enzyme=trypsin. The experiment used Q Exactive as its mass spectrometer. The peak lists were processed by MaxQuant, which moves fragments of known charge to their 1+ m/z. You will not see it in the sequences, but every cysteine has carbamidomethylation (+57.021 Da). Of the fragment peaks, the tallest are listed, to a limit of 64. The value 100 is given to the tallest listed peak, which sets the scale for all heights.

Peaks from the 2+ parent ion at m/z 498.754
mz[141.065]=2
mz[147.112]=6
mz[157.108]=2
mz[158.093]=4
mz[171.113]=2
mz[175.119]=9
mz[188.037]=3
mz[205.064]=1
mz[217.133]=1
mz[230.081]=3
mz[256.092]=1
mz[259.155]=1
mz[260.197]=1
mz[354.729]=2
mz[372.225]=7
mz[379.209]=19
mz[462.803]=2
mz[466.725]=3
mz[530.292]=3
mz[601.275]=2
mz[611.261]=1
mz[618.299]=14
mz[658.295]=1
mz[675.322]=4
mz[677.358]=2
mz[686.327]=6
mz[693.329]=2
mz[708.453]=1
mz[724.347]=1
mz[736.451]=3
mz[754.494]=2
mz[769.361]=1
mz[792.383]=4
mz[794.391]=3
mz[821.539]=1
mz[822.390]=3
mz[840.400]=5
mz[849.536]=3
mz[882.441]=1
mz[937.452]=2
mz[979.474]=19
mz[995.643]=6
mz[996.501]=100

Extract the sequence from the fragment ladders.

In neutral form, the 2+ precursor at m/z 498.754 has a mass of 995.493 Da.

y series, C-terminal end first, starting from the mass of water plus a proton (19.018):
y1 175.119: +156.101 = R
y3 379.209: +204.090 = perhaps F + G (order unknown)
y? 693.329: +314.120 = perhaps Q + W (order unknown)
y? 840.400: +147.071 = F
Between the last y ion and the whole peptide (MH+): 156.10 = R

Stepping through the b ions from the N-terminus, beginning from a proton (1.007):
b? 618.299: +617.292 = a gap, left open
b? 675.322: +57.023 = G
b? 822.390: +147.068 = F
Delta mass, final b ion to full peptide (MH+ minus water): 156.10 = R

These singly charged ions give only part of the sequence: RF<gap 314.120>GFR.

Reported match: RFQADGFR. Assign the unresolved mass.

314.120 Da is QAD, whose residues add up to 314.123.
Calculated mass 995.494 Da; observed 995.493 Da.

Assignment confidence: 0.99
What each peak is:
157.11 y1-18
158.09 y1-17
175.12 y1
379.21 y3
601.28 b5-17
618.30 b5
658.30 b6-17
675.32 b6
693.33 y6
794.39 a7
822.39 b7
840.40 y7
996.50 p